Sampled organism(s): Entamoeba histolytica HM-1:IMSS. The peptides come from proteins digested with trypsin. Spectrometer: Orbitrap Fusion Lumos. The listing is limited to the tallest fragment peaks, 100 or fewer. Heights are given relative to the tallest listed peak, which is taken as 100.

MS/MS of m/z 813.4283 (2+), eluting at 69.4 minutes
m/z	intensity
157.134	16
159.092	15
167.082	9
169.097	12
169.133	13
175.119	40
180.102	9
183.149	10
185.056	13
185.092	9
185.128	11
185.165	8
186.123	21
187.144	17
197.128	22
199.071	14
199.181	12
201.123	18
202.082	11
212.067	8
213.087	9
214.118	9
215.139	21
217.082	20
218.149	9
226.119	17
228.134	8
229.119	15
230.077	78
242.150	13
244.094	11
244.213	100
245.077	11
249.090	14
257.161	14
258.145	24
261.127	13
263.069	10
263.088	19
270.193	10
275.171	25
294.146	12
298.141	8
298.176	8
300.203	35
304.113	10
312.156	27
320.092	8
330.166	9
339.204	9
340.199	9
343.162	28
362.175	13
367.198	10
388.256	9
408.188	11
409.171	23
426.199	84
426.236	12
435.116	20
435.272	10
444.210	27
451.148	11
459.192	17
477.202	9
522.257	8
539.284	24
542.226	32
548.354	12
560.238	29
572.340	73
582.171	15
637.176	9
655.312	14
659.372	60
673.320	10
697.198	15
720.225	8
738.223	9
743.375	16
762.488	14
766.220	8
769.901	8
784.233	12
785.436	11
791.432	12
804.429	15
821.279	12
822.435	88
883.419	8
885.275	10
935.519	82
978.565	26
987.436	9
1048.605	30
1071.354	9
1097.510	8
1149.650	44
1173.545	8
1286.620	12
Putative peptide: ESLM[Oxidation]TLLYSPSIQK
How sure: confident, 99%
Molecular formula: C72H120N16O24S; Mass error: +2.4 ppm; Explained intensity: 32%; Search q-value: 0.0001; Protein: Uncharacterized protein (EHI_007010, C4M0H4); Position in protein: 809-822; Observed mass: 1624.842 Da; Stretches of unproven order: E1-S2, P10-S11, Q13-K14
Annotation:
822.44  y7
935.52  y8
572.34  y5
659.37  y6
1149.65  y10
1048.61  y9
560.24  b5-H2O
312.16  b3-H2O
275.17  y2
258.15  y2-NH3
217.08  b2
459.19  b4-H2O
199.07  b2-H2O
257.16  y2-H2O
362.18  internal LM[Oxidation]T
426.24  internal PSIQ
673.32  b6-H2O
330.17  b3
477.20  b4
388.26  y3
298.18  internal PSI